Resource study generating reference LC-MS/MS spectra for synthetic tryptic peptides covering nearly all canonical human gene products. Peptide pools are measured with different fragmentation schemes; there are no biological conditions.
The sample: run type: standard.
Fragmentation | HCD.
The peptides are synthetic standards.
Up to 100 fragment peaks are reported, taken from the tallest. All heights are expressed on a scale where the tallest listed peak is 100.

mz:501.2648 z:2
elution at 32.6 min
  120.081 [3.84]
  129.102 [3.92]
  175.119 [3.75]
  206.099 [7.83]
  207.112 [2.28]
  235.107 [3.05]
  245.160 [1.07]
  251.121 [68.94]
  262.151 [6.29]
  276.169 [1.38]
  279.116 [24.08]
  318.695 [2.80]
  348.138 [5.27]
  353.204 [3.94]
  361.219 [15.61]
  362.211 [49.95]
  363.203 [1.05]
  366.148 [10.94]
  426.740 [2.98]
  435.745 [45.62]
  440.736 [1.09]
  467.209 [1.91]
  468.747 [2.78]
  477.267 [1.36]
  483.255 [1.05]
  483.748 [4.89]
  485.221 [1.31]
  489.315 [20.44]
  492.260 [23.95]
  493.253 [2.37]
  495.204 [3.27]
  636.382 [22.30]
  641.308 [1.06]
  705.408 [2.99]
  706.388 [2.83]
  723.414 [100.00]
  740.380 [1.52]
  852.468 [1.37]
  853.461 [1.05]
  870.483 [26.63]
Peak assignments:
mz,ion
723.41,y6
251.12,a2
362.21,y6^2
435.75,y7^2
870.48,y7
279.12,b2
492.26,prec-18^2
636.38,y5
489.32,y4
361.22,y3
366.15,b3
262.15,y2
348.14,b3-18
353.20,y6-18^2
120.08,imm F
175.12,y1
495.20,b4-18
235.11,FS internal
705.41,y6-18
426.74,y7-18^2
706.39,y6-17
318.70,y5^2
207.11,FS-28 internal
740.38,b6
276.17,FK internal
852.47,y7-18
245.16,y4^2
641.31,b5
363.20,SFK internal
853.46,y7-17
Possible peptides:
1. MFSFKVSR [almost certain, 99%]
Modifications: none | Formula: C46H72N12O11S | Calculated mass: 1000.5164 Da | Error: -1.4 ppm | Cleavages seen: 7 of 7